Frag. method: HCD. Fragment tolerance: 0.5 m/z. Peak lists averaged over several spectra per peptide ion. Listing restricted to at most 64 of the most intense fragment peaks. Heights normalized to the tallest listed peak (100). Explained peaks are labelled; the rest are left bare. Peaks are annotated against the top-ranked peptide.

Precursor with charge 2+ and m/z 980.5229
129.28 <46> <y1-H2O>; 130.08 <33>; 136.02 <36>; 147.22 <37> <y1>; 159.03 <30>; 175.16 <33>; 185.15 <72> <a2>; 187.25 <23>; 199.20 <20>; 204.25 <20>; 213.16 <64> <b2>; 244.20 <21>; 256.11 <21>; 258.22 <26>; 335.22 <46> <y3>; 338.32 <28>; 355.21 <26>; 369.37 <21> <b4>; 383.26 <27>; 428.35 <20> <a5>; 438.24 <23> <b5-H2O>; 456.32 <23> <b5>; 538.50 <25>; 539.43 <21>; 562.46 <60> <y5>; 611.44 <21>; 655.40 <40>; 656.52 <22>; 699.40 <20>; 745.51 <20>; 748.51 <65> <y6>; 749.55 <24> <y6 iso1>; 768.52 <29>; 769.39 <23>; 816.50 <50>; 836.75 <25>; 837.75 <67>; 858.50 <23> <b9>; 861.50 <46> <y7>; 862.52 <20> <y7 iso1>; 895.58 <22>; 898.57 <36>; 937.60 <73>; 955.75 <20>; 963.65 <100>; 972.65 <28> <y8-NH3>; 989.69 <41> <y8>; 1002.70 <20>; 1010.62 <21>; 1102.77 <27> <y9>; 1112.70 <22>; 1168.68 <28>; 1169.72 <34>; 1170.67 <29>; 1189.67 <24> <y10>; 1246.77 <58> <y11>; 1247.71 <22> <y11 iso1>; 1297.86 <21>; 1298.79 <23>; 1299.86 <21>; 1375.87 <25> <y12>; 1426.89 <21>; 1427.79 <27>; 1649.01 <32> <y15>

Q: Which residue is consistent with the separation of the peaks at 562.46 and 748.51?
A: The residue mass of tryptophan (W) is 186.08, which matches the gap of 186.05.

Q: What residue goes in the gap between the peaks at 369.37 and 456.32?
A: The gap amounts to 86.95; the matching residue is serine (S) at residue mass 87.03.

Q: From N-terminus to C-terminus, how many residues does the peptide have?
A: The peptide is 18 residues long.

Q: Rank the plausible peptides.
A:
* VIVGSEEGSLQLWNISTK | 0.99

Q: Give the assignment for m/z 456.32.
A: m/z 456.32 is assigned as b5, that is, the first 5 residues (VIVGS), charge 1+.

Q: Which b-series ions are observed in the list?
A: b2, b4, b5 and b9.

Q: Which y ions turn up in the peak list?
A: y1, y3, y5, y6, y7, y8, y9, y10, y11, y12 and y15.